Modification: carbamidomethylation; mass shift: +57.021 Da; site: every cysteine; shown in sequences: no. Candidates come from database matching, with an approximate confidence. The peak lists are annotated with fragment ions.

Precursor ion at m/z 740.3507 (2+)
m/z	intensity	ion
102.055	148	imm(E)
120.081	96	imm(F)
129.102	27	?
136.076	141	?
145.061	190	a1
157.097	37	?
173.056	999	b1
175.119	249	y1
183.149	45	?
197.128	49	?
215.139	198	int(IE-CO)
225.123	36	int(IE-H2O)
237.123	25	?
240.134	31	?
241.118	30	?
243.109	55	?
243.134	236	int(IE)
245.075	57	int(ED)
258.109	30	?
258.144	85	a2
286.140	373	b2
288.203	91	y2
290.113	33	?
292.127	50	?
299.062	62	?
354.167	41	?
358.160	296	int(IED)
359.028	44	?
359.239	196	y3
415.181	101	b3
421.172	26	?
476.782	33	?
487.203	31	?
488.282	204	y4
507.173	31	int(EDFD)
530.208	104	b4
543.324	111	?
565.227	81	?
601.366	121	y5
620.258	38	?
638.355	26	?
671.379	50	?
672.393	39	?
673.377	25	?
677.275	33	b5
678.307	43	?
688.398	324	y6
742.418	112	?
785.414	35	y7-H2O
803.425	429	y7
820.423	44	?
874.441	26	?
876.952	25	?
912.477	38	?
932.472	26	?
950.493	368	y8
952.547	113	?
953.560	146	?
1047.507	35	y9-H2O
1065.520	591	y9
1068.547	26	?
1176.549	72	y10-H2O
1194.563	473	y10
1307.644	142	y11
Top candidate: (carb)-EIEDFDSLEALR
Est. probability: 99%
Modifications: carbamylation on the N-terminus
Precursor error: -1.4 ppm
Explained intensity: 78%
Cleavages seen: 11 of 11
Protein match: Ran GTPase-activating protein 1 (RANGAP1, P46060)
Position in protein: 44-55
Organism: Homo sapiens
Neutral mass: 1478.687 Da
Residues whose order the peaks leave open: none

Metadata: Taxon: Homo sapiens. Conditions of this sample: strain: U2OS; treatment: untreated; time: 0 h; extract: His10-SUMO-2 conjugate purification (denaturing). Proteins were digested with trypsin. Method used for fragmentation: HCD.